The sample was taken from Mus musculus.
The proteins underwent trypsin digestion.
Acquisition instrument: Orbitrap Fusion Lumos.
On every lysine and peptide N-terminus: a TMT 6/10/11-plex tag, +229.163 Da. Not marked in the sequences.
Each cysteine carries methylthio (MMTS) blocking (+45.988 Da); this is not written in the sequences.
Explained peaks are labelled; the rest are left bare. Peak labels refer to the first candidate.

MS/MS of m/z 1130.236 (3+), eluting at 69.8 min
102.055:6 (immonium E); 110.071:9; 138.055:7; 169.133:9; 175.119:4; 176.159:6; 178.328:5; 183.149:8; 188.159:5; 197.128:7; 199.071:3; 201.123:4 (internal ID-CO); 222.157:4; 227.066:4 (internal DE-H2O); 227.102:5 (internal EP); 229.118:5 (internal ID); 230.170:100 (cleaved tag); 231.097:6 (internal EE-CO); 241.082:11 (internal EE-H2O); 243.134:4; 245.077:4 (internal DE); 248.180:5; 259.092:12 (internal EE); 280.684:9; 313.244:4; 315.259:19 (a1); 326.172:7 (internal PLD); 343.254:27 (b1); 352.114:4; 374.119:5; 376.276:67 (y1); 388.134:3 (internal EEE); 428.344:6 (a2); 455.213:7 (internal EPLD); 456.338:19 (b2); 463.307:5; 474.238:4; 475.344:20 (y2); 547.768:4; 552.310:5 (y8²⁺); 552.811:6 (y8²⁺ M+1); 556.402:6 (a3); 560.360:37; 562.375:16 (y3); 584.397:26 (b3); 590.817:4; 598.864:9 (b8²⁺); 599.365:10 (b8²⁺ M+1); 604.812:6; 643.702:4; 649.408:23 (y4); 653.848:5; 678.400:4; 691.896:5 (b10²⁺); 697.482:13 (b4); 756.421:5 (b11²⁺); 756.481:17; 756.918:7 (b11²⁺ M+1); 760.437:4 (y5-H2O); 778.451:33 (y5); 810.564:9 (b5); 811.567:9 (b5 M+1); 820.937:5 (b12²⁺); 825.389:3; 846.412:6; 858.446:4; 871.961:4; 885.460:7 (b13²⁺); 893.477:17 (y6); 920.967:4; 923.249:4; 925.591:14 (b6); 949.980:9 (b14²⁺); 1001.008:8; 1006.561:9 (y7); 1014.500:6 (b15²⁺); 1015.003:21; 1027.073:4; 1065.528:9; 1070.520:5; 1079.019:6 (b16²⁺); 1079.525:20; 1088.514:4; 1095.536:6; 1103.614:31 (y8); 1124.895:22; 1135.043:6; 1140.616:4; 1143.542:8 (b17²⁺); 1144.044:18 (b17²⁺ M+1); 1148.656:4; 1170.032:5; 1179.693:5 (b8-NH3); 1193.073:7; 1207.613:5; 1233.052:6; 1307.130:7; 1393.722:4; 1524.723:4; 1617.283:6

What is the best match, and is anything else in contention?
LLQIIDRDGEEEEEEEEPLDESSVK
Probability: 0.99
Close rivals: none

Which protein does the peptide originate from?
Beta-catenin-like protein 1 (Ctnnbl1, Q9CWL8), residues 59 to 83.

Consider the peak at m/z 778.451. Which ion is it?
The ion y5 gives the peak at m/z 778.451; it corresponds to the last 5 residues (ESSVK), charge 1+.

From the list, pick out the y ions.
y1, y2, y3, y4, y5, y6, y7 and y8.

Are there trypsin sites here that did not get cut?
The enzyme failed to cut after R7, giving a count of 1.